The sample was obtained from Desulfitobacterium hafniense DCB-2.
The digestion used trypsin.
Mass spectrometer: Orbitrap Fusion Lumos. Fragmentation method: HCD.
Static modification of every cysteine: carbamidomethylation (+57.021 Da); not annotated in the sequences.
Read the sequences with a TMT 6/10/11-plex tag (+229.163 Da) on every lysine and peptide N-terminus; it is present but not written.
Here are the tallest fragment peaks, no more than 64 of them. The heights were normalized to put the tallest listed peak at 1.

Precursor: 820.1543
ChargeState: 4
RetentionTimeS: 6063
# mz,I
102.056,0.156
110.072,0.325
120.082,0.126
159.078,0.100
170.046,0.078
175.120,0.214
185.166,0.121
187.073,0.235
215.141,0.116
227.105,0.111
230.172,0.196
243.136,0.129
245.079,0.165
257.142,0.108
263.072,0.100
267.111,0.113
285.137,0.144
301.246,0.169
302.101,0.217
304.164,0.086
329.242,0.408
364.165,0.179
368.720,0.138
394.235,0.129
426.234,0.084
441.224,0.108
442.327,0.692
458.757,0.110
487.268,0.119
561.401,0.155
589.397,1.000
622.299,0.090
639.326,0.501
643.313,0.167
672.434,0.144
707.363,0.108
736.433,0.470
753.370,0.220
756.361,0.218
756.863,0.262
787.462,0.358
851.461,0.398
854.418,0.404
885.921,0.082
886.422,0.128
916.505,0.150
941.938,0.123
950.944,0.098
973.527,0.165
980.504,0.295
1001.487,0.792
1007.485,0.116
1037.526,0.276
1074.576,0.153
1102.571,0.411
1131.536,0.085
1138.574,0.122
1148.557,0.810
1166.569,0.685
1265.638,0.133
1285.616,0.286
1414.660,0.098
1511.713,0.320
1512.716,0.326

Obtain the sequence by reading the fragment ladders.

For precursor m/z 820.1543 and charge 4+: neutral mass 3276.588 Da.

y ions: C-terminus first, starting mass water plus a proton (19.018):
y1 175.120: +156.102 = R
y2 304.164: +129.044 = E
y3 441.224: +137.060 = H
y5 639.326: +198.102 = possibly P + T (order not shown)
y6 753.370: +114.044 = N
y7 854.418: +101.048 = T
y8 1001.487: +147.069 = F
y9 1148.557: +147.070 = F
y10 1285.616: +137.059 = H
y11 1414.660: +129.044 = E
y12 1511.713: +97.053 = P
MH+ - last y ion: 1765.88 = a gap (residues unknown)

b-ion series, N-terminus onward, starting at 1.007 (a proton):
b1 329.242: +328.235 = V with the terminal +229.16
b2 442.327: +113.085 = L/I
b3 589.397: +147.070 = F
b4 736.433: +147.036 = M(+15.99)
b5 851.461: +115.028 = D
b6 980.504: +129.043 = E
b7 1037.526: +57.022 = G
b8 1166.569: +129.043 = E
b9 1265.638: +99.069 = V

Joining the ladders at b 1265.638 and y 1511.713: 501.25 = a gap (residues unknown)

What the steps support is VLFM[+15.9949]DEGEV{501.25}PEHFFTN{198.102}HER; they leave the rest open. Any L could be I.

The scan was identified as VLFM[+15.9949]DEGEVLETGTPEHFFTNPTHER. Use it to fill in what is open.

Gap 501.25 -> LETGT (501.243)
Gap 198.102 -> PT (198.100)
Total: 3276.560 Da calculated, 3276.588 Da from the precursor.

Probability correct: 99%
Peak labels:
Imm-E: 102.06
Imm-H: 110.07
Imm-F: 120.08
TG internal: 159.08
y(1): 175.12
EG internal: 187.07
LE-CO internal: 215.14
PE internal: 227.11
cleaved tag: 230.17
LE internal: 243.14
DE internal: 245.08
HF-CO internal: 257.14
M[+15.9949]D internal: 263.07
EH internal: 267.11
HF internal: 285.14
a(1): 301.25
DEG internal: 302.10
y(2): 304.16
b(1): 329.24
PEH internal: 364.17
y(3): 441.22
b(2): 442.33
a(3): 561.40
b(3): 589.40
y(5)-NH3: 622.30
y(5): 639.33
y(10)^2: 643.31
b(4)-CH4SO: 672.43
b(4): 736.43
y(6): 753.37
y(12)^2: 756.36
y(12)^2 M+1: 756.86
b(5)-CH4SO: 787.46
b(5): 851.46
y(7): 854.42
y(15)^2: 885.92
y(15)^2 M+1: 886.42
b(6)-CH4SO: 916.51
b(7)-CH4SO: 973.53
b(6): 980.50
y(8): 1001.49
b(7): 1037.53
b(8)-CH4SO: 1102.57
y(9)-NH3: 1131.54
a(8): 1138.57
y(9): 1148.56
b(8): 1166.57
b(9): 1265.64
y(10): 1285.62
y(11): 1414.66
y(12): 1511.71
y(12) M+1: 1512.72